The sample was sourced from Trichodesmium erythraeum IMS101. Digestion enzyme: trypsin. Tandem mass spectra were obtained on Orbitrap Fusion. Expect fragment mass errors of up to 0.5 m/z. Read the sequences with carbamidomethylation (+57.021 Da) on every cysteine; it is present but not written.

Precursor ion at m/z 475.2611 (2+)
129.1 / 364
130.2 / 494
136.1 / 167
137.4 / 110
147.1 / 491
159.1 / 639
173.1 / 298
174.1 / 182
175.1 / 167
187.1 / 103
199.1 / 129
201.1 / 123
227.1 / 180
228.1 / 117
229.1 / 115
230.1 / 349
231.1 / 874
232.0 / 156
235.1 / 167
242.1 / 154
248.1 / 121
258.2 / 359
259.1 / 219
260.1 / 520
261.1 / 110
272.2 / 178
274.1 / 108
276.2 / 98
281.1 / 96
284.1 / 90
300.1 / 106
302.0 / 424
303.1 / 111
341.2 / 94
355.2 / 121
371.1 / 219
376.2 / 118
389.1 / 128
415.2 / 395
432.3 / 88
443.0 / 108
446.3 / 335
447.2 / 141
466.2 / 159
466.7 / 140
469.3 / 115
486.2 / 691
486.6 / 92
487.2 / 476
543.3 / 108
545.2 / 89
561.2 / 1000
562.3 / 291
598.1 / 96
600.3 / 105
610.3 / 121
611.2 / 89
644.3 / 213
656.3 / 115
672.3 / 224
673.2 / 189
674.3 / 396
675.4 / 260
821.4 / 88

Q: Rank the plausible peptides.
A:
- QFIDWLK [0.99]

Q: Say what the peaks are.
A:
129.1 → y(1)-H2O
147.1 → y(1)
159.1 → imm. W
242.1 → y(2)-H2O
248.1 → a(2)
258.2 → b(2)-H2O
260.1 → y(2)
276.2 → b(2)
281.1 → y(4)(2+)
371.1 → b(3)-H2O
389.1 → b(3)
446.3 → y(3)
466.2 → precursor-H2O(2+)
486.2 → b(4)-H2O
543.3 → y(4)-H2O
561.2 → y(4)
562.3 → y(4)+i
656.3 → y(5)-H2O
672.3 → b(5)-H2O
674.3 → y(5)
821.4 → y(6)

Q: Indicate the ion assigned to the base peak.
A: What appears at m/z 561.2 is y(4), namely the last 4 residues (DWLK), charge 1+.

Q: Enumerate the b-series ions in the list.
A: b2 and b3.

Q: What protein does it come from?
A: DUF2488 family protein (Tery_4176, Q10X42), residues 76 to 82.

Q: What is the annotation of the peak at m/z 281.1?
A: m/z 281.1, ion y(4)(2+), the last 4 residues (DWLK), charge 2+.